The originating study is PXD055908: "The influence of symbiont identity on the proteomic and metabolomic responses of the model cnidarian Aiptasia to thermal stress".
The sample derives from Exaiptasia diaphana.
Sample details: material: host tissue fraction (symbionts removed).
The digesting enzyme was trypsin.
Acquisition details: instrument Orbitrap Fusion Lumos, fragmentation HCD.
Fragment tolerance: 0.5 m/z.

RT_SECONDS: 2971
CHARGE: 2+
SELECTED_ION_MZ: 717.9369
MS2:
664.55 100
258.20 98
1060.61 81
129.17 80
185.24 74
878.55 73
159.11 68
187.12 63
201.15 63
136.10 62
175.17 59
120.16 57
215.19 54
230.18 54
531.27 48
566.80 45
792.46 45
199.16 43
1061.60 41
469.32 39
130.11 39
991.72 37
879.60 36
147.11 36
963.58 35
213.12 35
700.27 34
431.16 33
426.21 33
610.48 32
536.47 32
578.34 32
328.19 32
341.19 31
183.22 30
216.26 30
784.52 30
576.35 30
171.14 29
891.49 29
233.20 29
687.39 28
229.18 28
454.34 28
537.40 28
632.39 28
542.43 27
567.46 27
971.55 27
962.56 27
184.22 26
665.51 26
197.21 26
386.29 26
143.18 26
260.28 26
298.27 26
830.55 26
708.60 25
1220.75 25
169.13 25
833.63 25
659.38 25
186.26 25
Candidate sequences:
1) ITTQITIPIIGHK - 99%
PTMs: none
Organism: Exaiptasia diaphana
Matched peaks:
  664.55 y(6)
  129.17 y(1)-H2O
  878.55 y(8)
  187.12 a(2)
  215.19 b(2)
  991.72 y(9)
  879.60 y(8) iso1
  147.11 y(1)
  963.58 b(9)-H2O
  426.21 b(4)-H2O
  341.19 y(3)
  454.34 y(4)
  567.46 y(5)
  665.51 y(6) iso1
  197.21 b(2)-H2O
  298.27 b(3)-H2O
  1220.75 y(11)